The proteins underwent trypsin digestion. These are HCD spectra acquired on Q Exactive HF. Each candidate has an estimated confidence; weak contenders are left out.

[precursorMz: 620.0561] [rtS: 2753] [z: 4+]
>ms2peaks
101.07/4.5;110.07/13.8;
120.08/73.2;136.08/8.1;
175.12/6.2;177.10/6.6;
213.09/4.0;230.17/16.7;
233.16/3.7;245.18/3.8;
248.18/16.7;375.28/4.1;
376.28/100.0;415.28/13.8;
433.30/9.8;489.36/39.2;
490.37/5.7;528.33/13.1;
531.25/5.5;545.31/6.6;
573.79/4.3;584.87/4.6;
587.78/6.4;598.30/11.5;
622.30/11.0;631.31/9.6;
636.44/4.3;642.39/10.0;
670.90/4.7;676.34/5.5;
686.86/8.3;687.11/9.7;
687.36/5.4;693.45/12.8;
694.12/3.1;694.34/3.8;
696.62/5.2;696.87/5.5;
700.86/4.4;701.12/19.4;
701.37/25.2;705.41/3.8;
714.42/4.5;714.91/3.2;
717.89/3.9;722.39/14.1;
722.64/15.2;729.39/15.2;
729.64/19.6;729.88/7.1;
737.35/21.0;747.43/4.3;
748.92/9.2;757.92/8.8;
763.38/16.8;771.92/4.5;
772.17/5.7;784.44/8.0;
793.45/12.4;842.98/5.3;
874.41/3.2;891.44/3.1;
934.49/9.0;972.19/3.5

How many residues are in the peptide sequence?
19 residues.

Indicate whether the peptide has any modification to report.
Yes, record a TMT 6/10/11-plex tag on the N-terminus, carbamidomethylation on C3 and carbamidomethylation on C4.

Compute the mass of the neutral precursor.
2476.195 Da, calculated as (m/z − 1.00728) × 4.

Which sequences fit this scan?
[+229.1629]-IFC[+57.0215]C[+57.0215]HGGLSPDLQSMEQIR - high

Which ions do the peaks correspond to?
101.07 immonium Q, 110.07 immonium H, 120.08 immonium F, 175.12 y1, 230.17 tag ion, 531.25 b7 2+, 545.31 y4, 587.78 b8 2+, 622.30 b9-H2O 2+, 631.31 b9 2+, 676.34 y5, 737.35 b11 2+, 763.38 y6, 874.41 y7-NH3, 891.44 y7

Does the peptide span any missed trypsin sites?
There are none.

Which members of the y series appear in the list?
y1, y4, y5, y6 and y7.

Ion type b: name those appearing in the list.
b7, b8, b9 and b11.

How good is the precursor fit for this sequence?
The calculated m/z comes out at 620.0539, for an error of +3.6 ppm.